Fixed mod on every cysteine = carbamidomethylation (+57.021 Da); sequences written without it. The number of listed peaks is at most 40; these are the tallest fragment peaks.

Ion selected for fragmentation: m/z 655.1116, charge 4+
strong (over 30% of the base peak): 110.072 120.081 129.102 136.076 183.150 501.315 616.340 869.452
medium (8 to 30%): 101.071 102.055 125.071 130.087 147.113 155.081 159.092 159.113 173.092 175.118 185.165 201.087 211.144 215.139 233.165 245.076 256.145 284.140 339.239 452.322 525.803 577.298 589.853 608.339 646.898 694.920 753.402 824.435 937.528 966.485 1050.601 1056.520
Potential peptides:
#1 EADETKLAEEIPLKILAHN[Deamidated]GLVGR: fairly confident, 90%
Elemental formula: C115H193N31O38 | Calculated mass: 2616.4123 Da | Mass error: +1.9 ppm | Cleavages seen: 10 of 23 | Precursor neutral mass: 2616.417 Da
Peak identities:
175.118  y1
501.315  y5
616.340  y6
753.402  y7
824.435  y8
937.528  y9
1050.601  y10
525.803  y10^2+
589.853  y11^2+
694.920  y13^2+
201.087  b2
102.055  a1
173.092  a2
339.239  internal PLK
452.322  internal IPLK
110.072  immonium H

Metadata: This one is from Homo sapiens. The proteins were cleaved with trypsin. The technique used to fragment the peptides was HCD.